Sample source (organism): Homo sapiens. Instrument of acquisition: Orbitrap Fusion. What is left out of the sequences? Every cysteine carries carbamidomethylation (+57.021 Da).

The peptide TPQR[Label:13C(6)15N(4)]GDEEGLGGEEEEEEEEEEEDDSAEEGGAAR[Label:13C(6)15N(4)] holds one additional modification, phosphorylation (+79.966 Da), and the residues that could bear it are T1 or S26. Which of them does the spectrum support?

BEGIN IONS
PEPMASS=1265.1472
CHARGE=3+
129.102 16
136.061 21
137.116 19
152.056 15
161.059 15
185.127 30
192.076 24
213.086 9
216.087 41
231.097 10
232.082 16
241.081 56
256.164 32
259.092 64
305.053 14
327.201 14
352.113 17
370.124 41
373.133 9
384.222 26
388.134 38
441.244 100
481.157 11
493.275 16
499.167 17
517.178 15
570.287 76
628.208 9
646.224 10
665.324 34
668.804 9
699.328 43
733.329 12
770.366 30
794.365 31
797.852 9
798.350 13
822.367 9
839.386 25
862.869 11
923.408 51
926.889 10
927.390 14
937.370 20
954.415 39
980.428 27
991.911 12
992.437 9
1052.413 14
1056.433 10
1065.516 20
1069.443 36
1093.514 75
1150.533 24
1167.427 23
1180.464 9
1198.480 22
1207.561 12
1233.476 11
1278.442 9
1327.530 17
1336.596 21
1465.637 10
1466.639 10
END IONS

The modification is placed on S26, which gives TPQR[Label:13C(6)15N(4)]GDEEGLGGEEEEEEEEEEEDDS[Phospho]AEEGGAAR[Label:13C(6)15N(4)]. b6+ at 665.324, b8+ at 923.408 and b10+ at 1093.514 will fit S26 but will not fit T1.

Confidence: firm
Peak assignments: 185.127 y1+ | 256.164 y2+ | 327.201 y3+ | 384.222 y4+ | 441.244 y5+ | 570.287 y6+ | 699.328 y7+ | 770.366 y8+ | 937.370 y9+ | 1167.427 y11+ | 493.275 b4+ | 665.324 b6+ | 794.365 b7+ | 923.408 b8+ | 980.428 b9+ | 1093.514 b10+ | 1150.533 b11+ | 1207.561 b12+ | 1336.596 b13+ | 668.804 b13++ | 1465.637 b14+ | 733.329 b14++ | 797.852 b15++ | 926.889 b17++ | 839.386 y9-H3PO4+ | 954.415 y10-H3PO4+ | 1069.443 y11-H3PO4+ | 1198.480 y12-H3PO4+ | 1278.442 y12-H2O+ | 1327.530 y13-H3PO4+ | 1065.516 a10+ | 231.097 int. EE-CO | 241.081 int. EE-H2O | 259.092 int. EE | 370.124 int. EEE-H2O | 373.133 int. GGEE | 388.134 int. EEE | 517.178 int. EEEE | 798.350 b15++ isotope | 927.390 b17++ isotope | 1466.639 b14+ isotope